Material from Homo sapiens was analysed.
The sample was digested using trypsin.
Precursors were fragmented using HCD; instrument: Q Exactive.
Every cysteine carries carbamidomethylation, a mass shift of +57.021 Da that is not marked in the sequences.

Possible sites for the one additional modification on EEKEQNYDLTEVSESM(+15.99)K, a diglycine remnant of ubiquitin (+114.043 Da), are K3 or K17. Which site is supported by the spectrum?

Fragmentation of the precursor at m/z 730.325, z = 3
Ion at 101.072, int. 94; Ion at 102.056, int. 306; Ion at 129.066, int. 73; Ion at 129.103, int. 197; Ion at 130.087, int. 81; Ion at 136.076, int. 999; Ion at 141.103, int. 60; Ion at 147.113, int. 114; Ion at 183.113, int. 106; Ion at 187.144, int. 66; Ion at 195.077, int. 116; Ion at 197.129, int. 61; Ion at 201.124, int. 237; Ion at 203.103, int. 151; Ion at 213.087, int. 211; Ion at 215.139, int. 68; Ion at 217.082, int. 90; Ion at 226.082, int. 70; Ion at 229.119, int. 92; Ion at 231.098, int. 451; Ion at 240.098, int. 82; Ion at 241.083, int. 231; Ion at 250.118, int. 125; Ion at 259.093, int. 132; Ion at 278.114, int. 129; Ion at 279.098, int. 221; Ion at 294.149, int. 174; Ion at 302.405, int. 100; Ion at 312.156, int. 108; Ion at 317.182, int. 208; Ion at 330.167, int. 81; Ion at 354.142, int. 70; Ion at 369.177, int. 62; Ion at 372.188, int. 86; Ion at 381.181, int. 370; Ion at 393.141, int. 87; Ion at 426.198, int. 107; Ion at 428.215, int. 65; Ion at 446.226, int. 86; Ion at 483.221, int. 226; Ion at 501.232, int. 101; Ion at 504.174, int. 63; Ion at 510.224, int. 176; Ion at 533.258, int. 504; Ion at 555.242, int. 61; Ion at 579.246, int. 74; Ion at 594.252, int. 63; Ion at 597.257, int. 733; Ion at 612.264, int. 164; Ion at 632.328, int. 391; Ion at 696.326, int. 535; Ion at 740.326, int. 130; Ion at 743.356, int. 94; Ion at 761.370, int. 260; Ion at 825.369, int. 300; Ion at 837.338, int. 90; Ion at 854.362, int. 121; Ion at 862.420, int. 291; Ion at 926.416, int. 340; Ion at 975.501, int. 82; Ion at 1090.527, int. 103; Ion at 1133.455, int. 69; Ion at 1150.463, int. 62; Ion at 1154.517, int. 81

For y3 at 381.181, y5 at 597.257 and y6 at 696.326, K3 gives a match and placement on K17 gives none. Result: site K3, EEK(+114.04)EQNYDLTEVSESM(+15.99)K.

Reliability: near certain
Identified fragments:
| m/z | ion |
|---|---|
| 147.113 | y1 |
| 294.149 | y2 |
| 381.181 | y3 |
| 510.224 | y4 |
| 597.257 | y5 |
| 696.326 | y6 |
| 825.369 | y7 |
| 926.416 | y8 |
| 1154.517 | y10 |
| 259.093 | b2 |
| 501.232 | b3 |
| 1150.463 | b8 |
| 129.103 | y1-H2O |
| 130.087 | y1-NH3 |
| 317.182 | y3-CH4SO |
| 446.226 | y4-CH4SO |
| 533.258 | y5-CH4SO |
| 579.246 | y5-H2O |
| 632.328 | y6-CH4SO |
| 761.370 | y7-CH4SO |
| 862.420 | y8-CH4SO |
| 975.501 | y9-CH4SO |
| 1090.527 | y10-CH4SO |
| 241.083 | b2-H2O |
| 483.221 | b3-H2O |
| 612.264 | b4-H2O |
| 740.326 | b5-H2O |
| 854.362 | b6-H2O |
| 102.056 | a1 |
| 231.098 | a2 |
| 187.144 | internal LT-CO |
| 197.129 | internal LT-H2O |
| 201.124 | internal DL-CO |
| 215.139 | internal LT |
| 217.082 | internal SE |
| 229.119 | internal DL |
| 250.118 | internal NY-CO |
| 278.114 | internal NY |
| 279.098 | internal YD |
| 312.156 | internal DLT-H2O |
| 330.167 | internal DLT |
| 372.188 | internal EK(+114.04) |
| 393.141 | internal NYD |
| 101.072 | immonium Q |
| 136.076 | immonium Y |